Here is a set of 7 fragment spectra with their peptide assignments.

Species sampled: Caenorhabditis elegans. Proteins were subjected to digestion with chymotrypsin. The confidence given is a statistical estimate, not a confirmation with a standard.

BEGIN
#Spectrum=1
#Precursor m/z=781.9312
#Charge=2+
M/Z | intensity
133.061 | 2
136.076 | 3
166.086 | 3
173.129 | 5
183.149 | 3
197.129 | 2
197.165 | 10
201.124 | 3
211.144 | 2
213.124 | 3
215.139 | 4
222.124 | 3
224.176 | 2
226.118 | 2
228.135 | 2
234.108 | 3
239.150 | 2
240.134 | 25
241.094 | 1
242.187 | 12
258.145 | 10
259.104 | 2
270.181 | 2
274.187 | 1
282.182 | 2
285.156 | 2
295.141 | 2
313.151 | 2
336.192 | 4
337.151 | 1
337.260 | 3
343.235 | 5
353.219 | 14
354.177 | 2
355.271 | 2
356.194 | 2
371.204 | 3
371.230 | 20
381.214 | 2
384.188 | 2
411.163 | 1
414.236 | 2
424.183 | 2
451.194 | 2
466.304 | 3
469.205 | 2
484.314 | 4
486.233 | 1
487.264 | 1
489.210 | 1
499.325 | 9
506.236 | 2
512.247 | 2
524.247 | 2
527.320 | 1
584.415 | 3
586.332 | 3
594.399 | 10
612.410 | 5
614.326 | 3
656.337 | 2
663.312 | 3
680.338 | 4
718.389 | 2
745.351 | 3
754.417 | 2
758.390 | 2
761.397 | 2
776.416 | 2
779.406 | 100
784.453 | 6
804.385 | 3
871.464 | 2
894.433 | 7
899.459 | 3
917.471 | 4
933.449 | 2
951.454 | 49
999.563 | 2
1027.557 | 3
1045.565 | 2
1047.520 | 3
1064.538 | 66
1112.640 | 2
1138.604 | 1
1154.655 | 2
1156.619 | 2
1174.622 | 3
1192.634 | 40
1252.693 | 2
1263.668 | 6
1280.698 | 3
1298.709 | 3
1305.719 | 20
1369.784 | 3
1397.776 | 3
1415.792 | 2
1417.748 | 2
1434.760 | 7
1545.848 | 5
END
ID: KEIKLGDVRDGSVF
How sure: secure, 99%
Alternatives: -
Mass error: +0.9 ppm; Intensity explained: 74%; Bond coverage: 11 of 13; Protein match: Multifunctional fusion protein (alh-6, G5EC31); Measured neutral mass: 1561.848 Da; Termini: one end was not made by the enzyme
Fragment matches:
ion	m/z
y1	166.086
y6	680.338
y7	779.406
y8	894.433
y9	951.454
y10	1064.538
y11	1192.634
y12	1305.719
y13	1434.760
b2	258.145
b3	371.230
b4	499.325
b5	612.410
b7	784.453
b10	1154.655
b12	1298.709
b13	1397.776
y6-17	663.312
y7-18	761.397
y9-18	933.449
y10-17	1047.520
y11-18	1174.622
b2-18	240.134
b3-18	353.219
b5-18	594.399
b12-18	1280.698
a3	343.235
a5	584.415
a13	1369.784
internal-IK	242.187
internal-IKL	355.271
internal-DVR	371.204
internal-KLGD	414.236
internal-EIKL	484.314
internal-DVRD	486.233

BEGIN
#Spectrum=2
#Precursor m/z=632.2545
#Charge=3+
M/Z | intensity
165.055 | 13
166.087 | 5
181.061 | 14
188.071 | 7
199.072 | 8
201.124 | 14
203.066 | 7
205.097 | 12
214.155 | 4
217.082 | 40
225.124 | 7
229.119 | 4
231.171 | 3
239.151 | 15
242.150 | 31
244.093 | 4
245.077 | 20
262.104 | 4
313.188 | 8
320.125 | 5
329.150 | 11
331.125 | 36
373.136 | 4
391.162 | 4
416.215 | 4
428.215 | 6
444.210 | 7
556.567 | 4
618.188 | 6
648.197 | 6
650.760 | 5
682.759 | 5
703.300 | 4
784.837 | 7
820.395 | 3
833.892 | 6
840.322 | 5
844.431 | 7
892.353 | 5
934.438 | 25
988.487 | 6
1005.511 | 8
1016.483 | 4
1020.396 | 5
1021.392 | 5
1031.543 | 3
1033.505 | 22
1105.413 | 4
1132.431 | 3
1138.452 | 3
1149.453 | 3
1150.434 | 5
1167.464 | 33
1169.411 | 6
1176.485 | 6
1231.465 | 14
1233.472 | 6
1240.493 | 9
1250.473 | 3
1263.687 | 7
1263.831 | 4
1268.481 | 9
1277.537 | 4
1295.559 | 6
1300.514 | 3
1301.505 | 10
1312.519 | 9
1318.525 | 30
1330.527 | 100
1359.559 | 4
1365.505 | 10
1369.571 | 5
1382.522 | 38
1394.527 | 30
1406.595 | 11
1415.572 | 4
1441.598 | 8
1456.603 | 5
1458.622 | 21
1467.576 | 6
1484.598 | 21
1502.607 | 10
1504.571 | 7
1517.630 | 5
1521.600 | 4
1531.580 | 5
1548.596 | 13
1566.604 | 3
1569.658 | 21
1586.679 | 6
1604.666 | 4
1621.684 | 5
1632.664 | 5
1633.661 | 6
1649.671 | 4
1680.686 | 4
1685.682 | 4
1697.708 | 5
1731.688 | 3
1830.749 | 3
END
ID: DEQKPM[Oxidation]EEQVNPSFY, carrying a calcium ion in place of two protons (+37.947 Da) at an undetermined site
How sure: probable, 90%
Alternatives: -
Protein match: Glutamate dehydrogenase (gdh-1, Q23621); Measured neutral mass: 1893.742 Da
Fragment matches:
ion	m/z
y2	329.150
y8	1021.392
y9	1150.434
y11	1394.527
b2	245.077
b3	373.136
b9	1169.411
b10	1268.481
b11	1382.522
b13	1566.604
y9-18	1132.431
y10-64	1233.472
y11-64	1330.527
y12-64	1458.622
y13-64	1586.679
y13-18	1632.664
y13-17	1633.661
b9-64	1105.413
b10-18	1250.473
b11-64	1318.525
b11-17	1365.505
b11-18^2	682.759
b12-64	1415.572
b13-64	1502.607
b13-18	1548.596
b14-64	1649.671
a2	217.082

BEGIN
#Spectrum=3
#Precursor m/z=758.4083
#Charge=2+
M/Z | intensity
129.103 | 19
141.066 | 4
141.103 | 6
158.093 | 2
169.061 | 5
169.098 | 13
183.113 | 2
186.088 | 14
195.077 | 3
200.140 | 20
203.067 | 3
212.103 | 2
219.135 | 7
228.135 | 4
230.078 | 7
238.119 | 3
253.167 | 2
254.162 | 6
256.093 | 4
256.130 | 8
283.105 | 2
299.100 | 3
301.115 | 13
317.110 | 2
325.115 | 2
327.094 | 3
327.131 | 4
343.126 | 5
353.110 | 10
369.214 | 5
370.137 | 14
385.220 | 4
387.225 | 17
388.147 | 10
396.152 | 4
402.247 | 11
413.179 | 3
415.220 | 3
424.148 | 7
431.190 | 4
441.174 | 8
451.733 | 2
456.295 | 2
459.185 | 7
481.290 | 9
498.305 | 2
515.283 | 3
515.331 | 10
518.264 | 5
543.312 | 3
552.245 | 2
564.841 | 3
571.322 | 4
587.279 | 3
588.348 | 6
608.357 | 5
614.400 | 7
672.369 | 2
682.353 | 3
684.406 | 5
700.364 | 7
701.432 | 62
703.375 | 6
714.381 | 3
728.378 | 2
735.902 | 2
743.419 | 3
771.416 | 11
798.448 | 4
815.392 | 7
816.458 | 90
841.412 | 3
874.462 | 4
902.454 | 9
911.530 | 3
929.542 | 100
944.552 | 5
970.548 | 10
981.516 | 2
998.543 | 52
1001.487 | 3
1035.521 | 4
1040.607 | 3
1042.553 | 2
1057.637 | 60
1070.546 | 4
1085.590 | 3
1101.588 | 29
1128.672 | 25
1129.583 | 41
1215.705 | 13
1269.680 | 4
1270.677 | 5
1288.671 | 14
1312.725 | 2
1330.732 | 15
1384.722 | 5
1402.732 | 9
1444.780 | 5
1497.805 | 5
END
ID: ANDSAKIDSVIRNL
How sure: secure, 99%
Alternatives: -
Mass error: -2.1 ppm; Intensity explained: 60%; Bond coverage: 13 of 13; Protein match: Small-subunit processome Utp12 domain-containing protein (CELE_T10B5.3, O76407); Measured neutral mass: 1514.802 Da; Termini: one end was not made by the enzyme
Fragment matches:
ion	m/z
y3	402.247
y4	515.331
y5	614.400
y6	701.432
y7	816.458
y8	929.542
y9	1057.637
y10	1128.672
y10^2	564.841
y11	1215.705
y11^2	608.357
y12	1330.732
y13	1444.780
b2	186.088
b3	301.115
b4	388.147
b5	459.185
b6	587.279
b7	700.364
b8	815.392
b10	1001.487
b12	1270.677
b13	1384.722
y2-18	228.135
y3-17	385.220
y4-17	498.305
y6-17	684.406
y7-18	798.448
y8-18	911.530
y9-17	1040.607
y12-18	1312.725
y13-17^2	714.381
b2-17	169.061
b3-18	283.105
b4-18	370.137
b5-18	441.174
b7-18	682.353
a2	158.093
a5	431.190
a7	672.369
internal-AK	200.140
internal-DS	203.067
internal-ND	230.078
internal-NDS-18	299.100
internal-NDS	317.110
internal-IDSV	415.220
internal-SVIR	456.295

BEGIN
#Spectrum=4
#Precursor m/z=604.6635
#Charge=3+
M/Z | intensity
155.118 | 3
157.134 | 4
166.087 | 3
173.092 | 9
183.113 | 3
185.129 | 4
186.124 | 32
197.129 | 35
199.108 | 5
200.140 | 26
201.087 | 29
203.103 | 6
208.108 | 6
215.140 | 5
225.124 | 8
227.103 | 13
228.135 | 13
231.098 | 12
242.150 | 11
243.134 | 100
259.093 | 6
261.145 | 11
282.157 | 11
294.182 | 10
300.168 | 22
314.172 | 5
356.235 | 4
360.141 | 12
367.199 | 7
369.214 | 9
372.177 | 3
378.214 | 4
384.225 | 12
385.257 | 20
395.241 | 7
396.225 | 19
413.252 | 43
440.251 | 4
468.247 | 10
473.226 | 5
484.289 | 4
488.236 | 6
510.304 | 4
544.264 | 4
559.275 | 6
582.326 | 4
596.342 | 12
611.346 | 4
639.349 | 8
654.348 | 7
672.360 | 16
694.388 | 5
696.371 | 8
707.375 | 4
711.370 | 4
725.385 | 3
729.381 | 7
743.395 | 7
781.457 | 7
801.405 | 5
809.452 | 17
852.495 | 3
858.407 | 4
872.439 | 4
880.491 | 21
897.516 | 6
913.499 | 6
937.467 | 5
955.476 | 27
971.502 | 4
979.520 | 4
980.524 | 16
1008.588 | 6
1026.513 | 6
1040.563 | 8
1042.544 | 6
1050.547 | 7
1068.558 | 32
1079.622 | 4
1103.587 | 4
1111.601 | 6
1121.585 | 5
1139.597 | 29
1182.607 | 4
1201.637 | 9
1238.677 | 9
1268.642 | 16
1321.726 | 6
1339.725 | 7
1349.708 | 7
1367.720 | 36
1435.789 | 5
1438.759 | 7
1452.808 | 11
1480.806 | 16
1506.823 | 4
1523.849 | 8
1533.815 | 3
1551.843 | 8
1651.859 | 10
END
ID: GKNLPEGLAKTEELAEL
How sure: secure, 99%
Alternatives: -
Mass error: +0.6 ppm; Intensity explained: 47%; Bond coverage: 13 of 16; Protein match: Pre-mRNA-processing factor 19 (prp-19, Q10051); Measured neutral mass: 1810.969 Da; Termini: one end was not made by the enzyme
Fragment matches:
ion	m/z
y2	261.145
b2	186.124
b3	300.168
b4	413.252
b5	510.304
b6	639.349
b7	696.371
b8	809.452
b9	880.491
b10	1008.588
b12	1238.677
b13	1367.720
b14	1480.806
b15	1551.843
y2-18	243.134
y3-18	314.172
b3-18	282.157
b4-18	395.241
b4-17	396.225
b13-18	1349.708
a4	385.257
a8	781.457
a9	852.495
a13	1339.725
a14	1452.808
a15	1523.849
internal-GLA	242.150
internal-TEE	360.141
internal-EEL	372.177
internal-PEGLA	468.247
internal-TEEL	473.226
internal-KTEE	488.236
internal-PEGLAK	596.342

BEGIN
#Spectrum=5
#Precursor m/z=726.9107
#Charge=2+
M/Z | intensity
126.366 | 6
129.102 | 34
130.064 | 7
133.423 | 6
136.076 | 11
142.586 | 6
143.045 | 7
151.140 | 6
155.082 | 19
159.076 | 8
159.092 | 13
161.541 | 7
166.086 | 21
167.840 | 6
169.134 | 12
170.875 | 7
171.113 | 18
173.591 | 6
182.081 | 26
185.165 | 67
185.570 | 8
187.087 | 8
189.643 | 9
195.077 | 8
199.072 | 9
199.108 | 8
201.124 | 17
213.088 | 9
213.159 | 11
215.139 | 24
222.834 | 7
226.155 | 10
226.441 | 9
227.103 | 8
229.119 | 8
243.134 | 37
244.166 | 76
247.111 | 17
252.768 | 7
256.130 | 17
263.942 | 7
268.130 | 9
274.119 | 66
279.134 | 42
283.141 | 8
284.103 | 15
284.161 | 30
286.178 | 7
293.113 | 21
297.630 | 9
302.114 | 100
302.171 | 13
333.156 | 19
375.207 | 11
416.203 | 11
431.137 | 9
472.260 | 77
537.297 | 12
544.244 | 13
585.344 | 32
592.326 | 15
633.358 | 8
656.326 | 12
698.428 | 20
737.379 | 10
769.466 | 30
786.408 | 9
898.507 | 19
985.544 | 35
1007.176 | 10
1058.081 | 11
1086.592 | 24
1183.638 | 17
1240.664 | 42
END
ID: IVGPTSEALLPMPK
How sure: secure, 99%
Alternatives: -
Mass error: +0.7 ppm; Intensity explained: 40%; Bond coverage: 11 of 13; Protein match: Armadillo repeat-containing protein 4 (CELE_Y57A10A.27, Q9U210); Measured neutral mass: 1451.807 Da; Termini: one end was not made by the enzyme
Fragment matches:
ion	m/z
y2	244.166
y3	375.207
y4	472.260
y5	585.344
y6	698.428
y7	769.466
y8	898.507
y9	985.544
y10	1086.592
y11	1183.638
y11^2	592.326
y12	1240.664
b2	213.159
y1-18	129.102
y2-18	226.155
b8-18	737.379
a2	185.165
internal-GPT	256.130

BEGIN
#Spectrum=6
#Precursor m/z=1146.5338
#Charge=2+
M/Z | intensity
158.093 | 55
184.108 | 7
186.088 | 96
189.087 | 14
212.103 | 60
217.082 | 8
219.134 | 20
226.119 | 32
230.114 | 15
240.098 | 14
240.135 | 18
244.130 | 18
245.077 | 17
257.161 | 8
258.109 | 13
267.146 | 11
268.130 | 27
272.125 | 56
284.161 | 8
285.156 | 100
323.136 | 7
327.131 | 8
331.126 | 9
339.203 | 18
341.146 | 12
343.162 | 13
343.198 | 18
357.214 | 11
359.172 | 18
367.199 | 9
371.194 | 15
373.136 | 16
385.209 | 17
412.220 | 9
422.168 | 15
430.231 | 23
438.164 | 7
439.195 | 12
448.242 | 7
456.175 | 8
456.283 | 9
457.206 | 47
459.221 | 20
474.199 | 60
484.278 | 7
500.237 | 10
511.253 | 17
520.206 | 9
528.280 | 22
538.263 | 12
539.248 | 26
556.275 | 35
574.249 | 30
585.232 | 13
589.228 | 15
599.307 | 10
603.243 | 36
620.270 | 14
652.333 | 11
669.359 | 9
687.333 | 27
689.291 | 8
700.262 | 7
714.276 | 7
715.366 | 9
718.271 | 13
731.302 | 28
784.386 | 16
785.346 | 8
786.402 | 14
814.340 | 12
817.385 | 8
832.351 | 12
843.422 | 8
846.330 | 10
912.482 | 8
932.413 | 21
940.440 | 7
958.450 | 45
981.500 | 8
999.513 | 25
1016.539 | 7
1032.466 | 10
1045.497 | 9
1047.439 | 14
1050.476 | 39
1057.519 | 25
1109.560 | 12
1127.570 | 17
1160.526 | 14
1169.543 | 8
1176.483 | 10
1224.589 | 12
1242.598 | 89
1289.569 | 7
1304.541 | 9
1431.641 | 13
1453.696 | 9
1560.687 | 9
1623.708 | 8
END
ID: NAVGDVIDKSQDPNFDEQTSL
How sure: secure, 99%
Alternatives: -
Mass error: -1.0 ppm; Intensity explained: 68%; Bond coverage: 13 of 20; Protein match: 2-oxoisovalerate dehydrogenase subunit alpha, mitochondrial (bckd-1A, O45924); Measured neutral mass: 2291.053 Da; Termini: one end was not made by the enzyme
Fragment matches:
ion	m/z
y2	219.134
y4	448.242
y9	1050.476
y14	1623.708
b2	186.088
b3	285.156
b5	457.206
b6	556.275
b7	669.359
b8	784.386
b9	912.482
b10	999.513
b11	1127.570
b12	1242.598
b14	1453.696
y4-18	430.231
y9-18	1032.466
b3-18	267.146
b3-17	268.130
b5-18	439.195
b6-18	538.263
b6-17	539.248
b7-17	652.333
b10-18	981.500
b11-18	1109.560
b12-18	1224.589
a2	158.093
a3	257.161
a6	528.280
internal-PN-28	184.108
internal-TS	189.087
internal-PN	212.103
internal-DE-28	217.082
internal-QT	230.114
internal-EQ-18	240.098
internal-DK	244.130
internal-DE	245.077
internal-EQ	258.109
internal-VGD	272.125
internal-DPN	327.131
internal-SQD	331.126
internal-QDP	341.146
internal-AVGD	343.162
internal-IDK	357.214
internal-PNF	359.172
internal-VGDV	371.194
internal-DEQ	373.136
internal-GDVI	385.209
internal-VIDK	456.283
internal-DKSQ	459.221
internal-DPNF	474.199
internal-FDEQ	520.206
internal-PNFDE	603.243
internal-PNFDEQ	731.302

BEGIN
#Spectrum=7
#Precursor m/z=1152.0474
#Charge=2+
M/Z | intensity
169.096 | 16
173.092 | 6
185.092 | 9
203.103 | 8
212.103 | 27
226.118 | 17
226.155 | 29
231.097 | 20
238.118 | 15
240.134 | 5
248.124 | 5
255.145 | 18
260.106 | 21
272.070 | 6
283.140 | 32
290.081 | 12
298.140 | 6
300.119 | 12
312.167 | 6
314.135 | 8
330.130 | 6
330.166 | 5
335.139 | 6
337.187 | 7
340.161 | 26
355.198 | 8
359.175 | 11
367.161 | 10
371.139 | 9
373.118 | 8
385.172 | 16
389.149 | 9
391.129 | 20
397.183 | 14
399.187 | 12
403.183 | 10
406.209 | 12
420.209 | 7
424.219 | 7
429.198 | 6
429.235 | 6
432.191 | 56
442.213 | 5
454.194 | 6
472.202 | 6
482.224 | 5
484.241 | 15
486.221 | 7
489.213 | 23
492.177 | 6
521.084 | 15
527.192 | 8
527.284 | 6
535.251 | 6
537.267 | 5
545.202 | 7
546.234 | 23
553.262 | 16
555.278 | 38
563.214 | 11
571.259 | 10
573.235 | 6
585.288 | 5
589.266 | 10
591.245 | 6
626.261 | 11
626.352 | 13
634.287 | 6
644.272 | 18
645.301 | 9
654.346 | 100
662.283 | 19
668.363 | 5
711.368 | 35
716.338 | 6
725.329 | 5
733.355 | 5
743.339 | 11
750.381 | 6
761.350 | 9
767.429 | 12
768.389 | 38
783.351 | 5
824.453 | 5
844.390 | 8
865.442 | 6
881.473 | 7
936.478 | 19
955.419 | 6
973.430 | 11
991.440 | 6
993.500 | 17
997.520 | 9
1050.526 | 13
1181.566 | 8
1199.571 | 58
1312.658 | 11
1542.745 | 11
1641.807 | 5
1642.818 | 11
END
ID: ATTEC[Carbamidomethyl]VVTEIPKEEAVGGPAGGM
How sure: secure, 99%
Alternatives: -
Mass error: -0.8 ppm; Intensity explained: 52%; Bond coverage: 13 of 22; Protein match: Chaperonin homolog Hsp-60, mitochondrial (hsp-60, P50140); Measured neutral mass: 2302.080 Da; Termini: one end was not made by the enzyme
Fragment matches:
ion	m/z
y4	335.139
y5	432.191
y6	489.213
y7	546.234
y8	645.301
y9	716.338
y13	1199.571
y14	1312.658
y16	1542.745
y17	1641.807
b2	173.092
b4	403.183
b5	563.214
b6	662.283
b7	761.350
b9	991.440
y13-18	1181.566
b4-18	385.172
b5-18	545.202
b6-18	644.272
b7-18	743.339
b8-18	844.390
b9-18	973.430
a6	634.287
a7	733.355
internal-GGP	212.103
internal-GPA	226.118
internal-GGPA	283.140
internal-EEA	330.130
internal-VTE	330.166
internal-PKE-18	337.187
internal-PKE	355.198
internal-C[Carbamidomethyl]VV	359.175
internal-EC[Carbamidomethyl]V-18	371.139
internal-TEC[Carbamidomethyl]-18	373.118
internal-EC[Carbamidomethyl]V	389.149
internal-TEC[Carbamidomethyl]	391.129
internal-EEAV	429.198
internal-VVTE	429.235
internal-PKEE	484.241
internal-TTEC[Carbamidomethyl]	492.177
internal-PKEEA	555.278
internal-PKEEAV	654.346